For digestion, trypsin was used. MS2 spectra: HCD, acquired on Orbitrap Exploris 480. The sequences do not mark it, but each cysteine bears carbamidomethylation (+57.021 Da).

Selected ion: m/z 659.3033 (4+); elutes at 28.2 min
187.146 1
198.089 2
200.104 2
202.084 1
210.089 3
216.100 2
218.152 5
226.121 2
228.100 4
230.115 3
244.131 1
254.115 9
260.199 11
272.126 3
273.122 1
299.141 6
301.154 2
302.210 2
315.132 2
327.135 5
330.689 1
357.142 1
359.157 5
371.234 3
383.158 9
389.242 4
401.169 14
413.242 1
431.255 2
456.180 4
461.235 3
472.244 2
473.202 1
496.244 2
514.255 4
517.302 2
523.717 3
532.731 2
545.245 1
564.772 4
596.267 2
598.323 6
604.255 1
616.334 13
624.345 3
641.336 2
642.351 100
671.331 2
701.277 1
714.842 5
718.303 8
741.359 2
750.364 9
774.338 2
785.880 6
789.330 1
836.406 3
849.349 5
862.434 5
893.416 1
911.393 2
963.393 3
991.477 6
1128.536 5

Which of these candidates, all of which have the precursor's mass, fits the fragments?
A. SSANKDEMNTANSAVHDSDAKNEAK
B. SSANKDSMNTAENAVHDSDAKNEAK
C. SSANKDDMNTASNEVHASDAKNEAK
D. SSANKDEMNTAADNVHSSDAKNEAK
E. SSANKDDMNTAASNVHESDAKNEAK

E; SSANKDDMNTAASNVHESDAKNEAK. b and y ions with a match: 4 for A, 4 for B, 11 for C, 4 for D and 17 for E.

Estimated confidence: 99%
What each peak is:
m/z 198.089: NT-H2O internal
m/z 202.084: SN internal
m/z 216.100: NT internal
m/z 218.152: y_2
m/z 228.100: b_3-H2O
m/z 230.115: AAS internal
m/z 244.131: KD internal
m/z 273.122: SAN internal
m/z 301.154: SNV internal
m/z 315.132: NEA internal
m/z 330.689: y_6++
m/z 359.157: KDD internal
m/z 461.235: y_4
m/z 473.202: b_9-H2O++
m/z 496.244: y_9++
m/z 523.717: b_10-H2O++
m/z 532.731: b_10++
m/z 564.772: y_10++
m/z 642.351: y_6-H2O
m/z 671.331: y_12++
m/z 701.277: b_7-NH3
m/z 714.842: y_13++
m/z 718.303: b_7
m/z 741.359: y_14-H2O++
m/z 750.364: y_14++
m/z 785.880: y_15++
m/z 836.406: y_16++
m/z 849.349: b_8
m/z 862.434: y_8
m/z 893.416: y_17++
m/z 963.393: b_9
m/z 991.477: y_9
m/z 1128.536: y_10